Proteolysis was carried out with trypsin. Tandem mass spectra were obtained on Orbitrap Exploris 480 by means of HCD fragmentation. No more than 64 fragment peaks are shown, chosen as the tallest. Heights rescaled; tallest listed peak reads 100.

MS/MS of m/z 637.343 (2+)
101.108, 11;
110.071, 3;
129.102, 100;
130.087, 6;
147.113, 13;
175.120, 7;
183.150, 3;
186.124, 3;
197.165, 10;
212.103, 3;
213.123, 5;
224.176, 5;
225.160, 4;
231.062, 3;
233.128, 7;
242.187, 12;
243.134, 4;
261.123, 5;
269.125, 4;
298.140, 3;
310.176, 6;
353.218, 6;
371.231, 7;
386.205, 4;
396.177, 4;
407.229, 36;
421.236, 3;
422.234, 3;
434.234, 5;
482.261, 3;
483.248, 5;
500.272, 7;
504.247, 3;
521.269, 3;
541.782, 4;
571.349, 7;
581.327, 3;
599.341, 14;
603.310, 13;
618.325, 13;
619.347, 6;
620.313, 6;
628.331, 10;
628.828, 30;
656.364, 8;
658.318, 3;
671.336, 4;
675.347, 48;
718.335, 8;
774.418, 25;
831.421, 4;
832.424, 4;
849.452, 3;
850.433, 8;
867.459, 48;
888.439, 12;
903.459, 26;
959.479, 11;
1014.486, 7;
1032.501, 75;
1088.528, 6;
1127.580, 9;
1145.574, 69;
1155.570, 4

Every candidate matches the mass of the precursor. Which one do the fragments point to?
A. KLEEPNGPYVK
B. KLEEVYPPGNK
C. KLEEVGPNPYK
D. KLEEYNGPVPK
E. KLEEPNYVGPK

C: KLEEVGPNPYK. Matched ions (b and y): 9 for A, 11 for B, 17 for C, 9 for D and 9 for E.

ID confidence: firm
Peak identities: 101.11 [a1]; 129.10 [y1-H2O]; 130.09 [y1-NH3]; 147.11 [y1]; 212.10 [int. PN]; 224.18 [b2-H2O]; 225.16 [b2-NH3]; 233.13 [int. PY-CO]; 242.19 [b2]; 243.13 [int. LE]; 261.12 [int. PY]; 269.13 [int. GPN]; 310.18 [y2]; 353.22 [b3-H2O]; 371.23 [b3]; 407.23 [y3]; 434.23 [b8 2+]; 482.26 [b4-H2O]; 483.25 [b4-NH3]; 500.27 [b4]; 504.25 [y4-NH3]; 521.27 [y4]; 571.35 [a5]; 581.33 [b5-H2O]; 599.34 [b5]; 618.33 [y5]; 628.83 [p-NH3 2+]; 656.36 [b6]; 658.32 [y6-NH3]; 675.35 [y6]; 774.42 [y7]; 849.45 [b8-H2O]; 850.43 [b8-NH3]; 867.46 [b8]; 903.46 [y8]; 1014.49 [y9-H2O]; 1032.50 [y9]; 1127.58 [b10]